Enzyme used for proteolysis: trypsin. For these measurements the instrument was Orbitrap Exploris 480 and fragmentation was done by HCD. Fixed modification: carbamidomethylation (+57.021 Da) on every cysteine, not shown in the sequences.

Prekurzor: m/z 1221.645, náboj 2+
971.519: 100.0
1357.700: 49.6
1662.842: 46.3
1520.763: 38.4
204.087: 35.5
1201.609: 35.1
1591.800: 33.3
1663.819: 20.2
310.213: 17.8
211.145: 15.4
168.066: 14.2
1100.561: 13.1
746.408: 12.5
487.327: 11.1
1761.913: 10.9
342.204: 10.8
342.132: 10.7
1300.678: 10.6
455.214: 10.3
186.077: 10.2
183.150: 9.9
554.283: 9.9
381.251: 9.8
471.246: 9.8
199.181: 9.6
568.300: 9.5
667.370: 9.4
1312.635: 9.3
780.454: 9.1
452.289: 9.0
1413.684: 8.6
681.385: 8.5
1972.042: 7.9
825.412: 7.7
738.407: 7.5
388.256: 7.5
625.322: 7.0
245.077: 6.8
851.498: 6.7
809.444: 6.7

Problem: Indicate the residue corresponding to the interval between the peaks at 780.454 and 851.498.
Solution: A difference of 71.044 is observed; it matches alanine (A), residue mass 71.037.

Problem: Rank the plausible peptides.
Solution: LIDEPLVAAYGVTEPGAGSDVAGIK
Chance of being right: 0.99
Competing matches: none found

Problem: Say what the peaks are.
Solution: y11 = 971.52, y15 = 1357.70, y18 = 1662.84, y16 = 1520.76, y13 = 1201.61, y17 = 1591.80, PLV internal = 310.21, PL internal = 211.15, y12 = 1100.56, y8 = 746.41, y5 = 487.33, y19 = 1761.91, b3 = 342.20, DEP internal = 342.13, y14 = 1300.68, IDEP internal = 455.21, PL-28 internal = 183.15, PLVA internal = 381.25, b4 = 471.25, a2 = 199.18, b5 = 568.30, b7 = 780.45, PLVAA internal = 452.29, b6 = 681.39, y21 = 1972.04, y4 = 388.26, DE internal = 245.08, b8 = 851.50

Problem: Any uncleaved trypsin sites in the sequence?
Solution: Count: 0.

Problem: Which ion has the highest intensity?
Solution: m/z 971.519, ion y11, the last 11 residues (PGAGSDVAGIK), charge 1+.